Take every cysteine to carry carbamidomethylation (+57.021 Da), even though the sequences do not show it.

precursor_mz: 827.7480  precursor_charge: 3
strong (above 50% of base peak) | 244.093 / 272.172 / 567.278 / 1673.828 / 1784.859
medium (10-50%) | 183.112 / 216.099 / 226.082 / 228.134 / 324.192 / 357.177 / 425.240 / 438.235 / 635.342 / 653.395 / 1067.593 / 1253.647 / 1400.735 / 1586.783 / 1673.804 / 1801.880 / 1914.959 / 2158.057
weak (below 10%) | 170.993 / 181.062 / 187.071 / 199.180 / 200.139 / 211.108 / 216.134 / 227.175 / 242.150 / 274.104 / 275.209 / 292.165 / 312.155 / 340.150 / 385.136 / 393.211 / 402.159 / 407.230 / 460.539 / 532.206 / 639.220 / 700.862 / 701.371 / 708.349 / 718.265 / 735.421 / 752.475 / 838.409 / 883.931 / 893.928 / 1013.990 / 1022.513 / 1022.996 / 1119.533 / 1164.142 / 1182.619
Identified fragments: a2 = 183.112, int. GE = 187.071, int. LN-CO = 200.139, b2 = 211.108, int. QS = 216.099, int. SK = 216.134, int. NE-H2O = 226.082, int. LN = 228.134, int. IQ = 242.150, int. NE = 244.093, int. SGE = 274.104, y2 = 275.209, int. KY = 292.165, b3 = 324.192, int. LNE = 357.177, int. QSGE = 402.159, b4 = 438.235, b5 = 567.278, y5 = 653.395, y11²⁺ = 700.862, y6 = 752.475, b18-NH3²⁺ = 1013.990, y17²⁺ = 1022.513, y8 = 1067.593, y9 = 1182.619, y10 = 1253.647, y11 = 1400.735, y13 = 1586.783, y14 = 1673.828, y15-NH3 = 1784.859, y15 = 1801.880, y16 = 1914.959, y18 = 2158.057
Rank 1: (-17.03)-QVLNEIQSGEFADEWVSKYKK, probability 99%
PTMs: cyclisation to pyroglutamate on the N-terminus | Chemical formula: C113H169N27O36 | Calculated monoisotopic mass: 2480.2224 Da | Mass error: -0.1 ppm | Share of listed intensity explained: 80% | Cleavages seen: 14 of 20 | Source protein: Ketol-acid reductoisomerase (NADP(+)) (ilvC, A0A060HPS6) | Species: Nitrososphaera viennensis

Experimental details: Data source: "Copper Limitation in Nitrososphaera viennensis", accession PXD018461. This sample is of Nitrososphaera viennensis EN76 origin. Conditions of this sample: strain: EN76; material: cells; treatment: copper limitation (TETA chelator); time: 13 days; extract: TRIzol protein extract. Peptides were produced with trypsin as the protease. Instrument for these spectra: Q Exactive Plus. Where isotope peaks gave a fragment's charge, it was converted to its singly charged m/z.